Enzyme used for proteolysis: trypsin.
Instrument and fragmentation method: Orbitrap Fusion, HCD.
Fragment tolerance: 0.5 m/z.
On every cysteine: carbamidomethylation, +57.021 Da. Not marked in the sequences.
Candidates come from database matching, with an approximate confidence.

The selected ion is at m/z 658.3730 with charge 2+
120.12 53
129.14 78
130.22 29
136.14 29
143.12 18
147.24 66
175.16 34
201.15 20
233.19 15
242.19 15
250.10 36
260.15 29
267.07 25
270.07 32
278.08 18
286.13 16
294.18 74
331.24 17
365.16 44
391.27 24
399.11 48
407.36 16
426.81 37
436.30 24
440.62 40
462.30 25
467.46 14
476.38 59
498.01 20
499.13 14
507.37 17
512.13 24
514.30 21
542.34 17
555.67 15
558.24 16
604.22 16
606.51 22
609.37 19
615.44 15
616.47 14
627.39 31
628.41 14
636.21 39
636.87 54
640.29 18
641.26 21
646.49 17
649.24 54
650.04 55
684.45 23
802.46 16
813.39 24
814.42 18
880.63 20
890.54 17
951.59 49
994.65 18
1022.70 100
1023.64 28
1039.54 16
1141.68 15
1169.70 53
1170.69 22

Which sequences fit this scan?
{"VREEIGPVAAFK": 0.99}

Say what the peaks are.
120.12,imm F
129.14,y1-H2O
147.24,y1
294.18,y2
365.16,y3
436.30,y4
476.38,b9^2
514.30,b4
609.37,b5-H2O
615.44,y6-NH3
627.39,b5
628.41,b5 isotope
649.24,p-H2O^2
684.45,b6
802.46,y8
880.63,b8
951.59,b9
1022.70,b10
1023.64,b10 isotope
1169.70,b11
1170.69,b11 isotope

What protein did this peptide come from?
Propionyl-CoA synthetase (KEC54_11260, A0AAX3WKD4), residues 576 to 587 (shared; other genes: 2).

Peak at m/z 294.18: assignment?
The signal at m/z 294.18 corresponds to y2, namely the last 2 residues (FK), charge 1+.